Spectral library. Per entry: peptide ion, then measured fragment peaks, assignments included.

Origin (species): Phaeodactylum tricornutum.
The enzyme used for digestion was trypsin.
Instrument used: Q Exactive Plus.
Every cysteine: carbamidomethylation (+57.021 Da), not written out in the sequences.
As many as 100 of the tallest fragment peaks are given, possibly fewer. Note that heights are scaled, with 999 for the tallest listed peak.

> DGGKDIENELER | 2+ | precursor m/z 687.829
99.485 14
101.071 67
102.055 48 Imm-E
110.072 59
112.087 31 Imm-R-NH3
115.087 27
116.071 12
120.081 68
127.087 194
129.066 22
129.102 999
130.087 36
136.076 93
141.066 22
141.102 46
143.118 24
145.061 24 a2
147.113 66
155.081 36
158.092 31 y1-NH3
159.076 24
169.097 31
172.108 36
173.056 59 b2
175.119 330 y1
182.091 39
185.164 22
186.124 252 internal GK
197.129 19
199.107 38
200.103 61
200.140 20
201.123 32 internal DI-CO
204.134 12
212.103 23
226.119 40
226.154 93
227.102 17
229.095 13
229.118 29 internal DI
230.078 35 b3
242.150 50
243.147 39 internal GGK
244.094 23 internal EN
244.130 28 internal KD
244.165 23
253.130 49
254.151 44
269.124 12
281.160 28
282.145 31
283.141 23
287.135 26 y2-NH3
288.202 21
299.170 68
301.150 46 internal GKD
304.162 57 y2
340.162 70 b4-H2O
358.172 148 b4
400.221 21 y3-NH3
417.246 85 y3
432.219 19
455.187 78 b5-H2O
456.185 24
456.254 31
471.257 29
473.199 210 b5
510.262 21
546.287 55 y4
548.250 32
558.288 27 a6
573.292 109 y9 2+
586.283 57 b6
590.284 30
601.804 70 y10 2+
630.313 149 y11 2+
635.291 31
643.299 35 y5-NH3
660.330 220 y5
665.332 55
670.305 32
677.316 57
678.827 77 prec-H2O 2+
679.320 101 prec-NH3 2+
715.328 21 b7
771.360 57 y6-H2O
772.351 23 y6-NH3
773.390 21
776.389 27
789.372 420 y6
847.423 27
902.457 338 y7
962.463 41
999.473 22 y8-H2O
1000.458 46 y8-NH3
1008.447 51
1017.484 661 y8
1075.534 22
1122.494 36
1145.569 27 y9
ID confidence: very high, 99%

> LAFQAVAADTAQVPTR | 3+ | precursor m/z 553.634
116.070 39
120.081 426 Imm-F
127.086 63
129.102 418
130.065 95
130.086 65
132.080 98
136.075 257
141.065 46
141.102 34
143.081 65
143.117 117
147.112 121
157.133 101 a2
158.093 70 y1-NH3
159.091 679
165.102 38
169.097 35
170.059 133
171.113 73
171.149 726
173.128 45
175.118 316 y1
178.053 33
183.112 65
183.149 58
185.128 62 b2
185.164 36
187.070 37
187.087 34
187.112 43 y3 2+
187.143 67
197.128 67
199.071 42
199.143 190
199.179 101
200.102 87
200.138 83
201.123 83
204.134 61
211.107 42
211.144 38
213.103 43
214.154 118
215.138 92
219.148 43
227.175 55
228.133 163 y4-NH3 2+
230.129 105
241.097 55
242.149 83 internal AVA
243.134 35
258.125 96
259.106 36
270.107 37
271.138 56
276.133 65
276.166 107 y2
286.152 34
296.195 43
313.186 42 internal AVAA
321.156 44
329.159 36
338.181 99
341.192 60
347.171 55 internal AFQ
356.191 64 y3-NH3
373.219 279 y3
384.223 35
385.221 61
418.207 35 internal AFQA
445.728 135
451.267 64
456.258 36
472.288 129 y4
531.292 52 b5
542.295 36
575.315 55
579.324 160
583.319 47 y5-NH3
588.340 47
600.345 206 y5
627.349 42
630.361 36 b6
645.393 39
650.360 510
671.380 86 y6
701.419 56
721.396 699
772.434 61 b8
776.406 37
837.493 52
864.494 105
879.409 40
887.461 74 b9
890.451 44
907.475 999
958.489 35 y9
1006.536 60
1029.521 34 y10
ID confidence: very high, 99%

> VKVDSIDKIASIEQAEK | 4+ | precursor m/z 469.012
129.065 76
129.102 999 y1-H2O
130.065 45
130.086 199 y1-NH3
132.080 93
136.075 260
141.101 47
143.117 65
147.112 290 y1
153.101 44
155.081 60
155.117 40 b3-H2O 2+
157.133 54
158.091 52
159.076 32
167.092 48
169.096 34
171.076 34
171.112 52
173.091 48
173.127 133
175.118 217
177.101 280
181.096 49
182.092 39
183.076 35
183.112 45
183.148 75
185.091 37
185.127 49
185.164 78
186.122 44
187.142 34
197.127 57
199.179 47
201.087 44
201.122 98
211.143 42 b2-NH3
213.086 45
215.115 41
215.138 55
225.098 92
226.118 119
228.169 108 b2
229.119 35
232.139 71
233.127 131
240.097 84
240.133 67
244.128 87
256.166 33
258.143 111 y2-H2O
261.121 62
276.152 63 y2
283.139 43
294.180 68
303.176 100
311.135 99 internal EQA-H2O
327.237 35 b3
329.144 42 internal EQA
333.187 62
338.180 91
347.191 173 y3
360.235 38
365.216 48
404.223 259
414.269 72
457.238 84 y4-H2O
458.223 180 y4-NH3
475.249 117 y4
478.302 56
497.271 44
499.298 79
515.283 32
517.307 97
519.249 137
529.302 54
550.286 63
553.368 63
556.281 44
561.271 41
569.254 59
586.280 129 y5-H2O
595.833 114
604.289 164 y5
627.319 41
630.396 37
642.380 45 b6
647.388 53
653.345 51
724.374 118
726.423 134
731.406 42
753.410 33
757.405 53 b7
759.405 185
774.430 33
777.348 130
875.449 33 y8
890.432 91
ID confidence: very high, 99%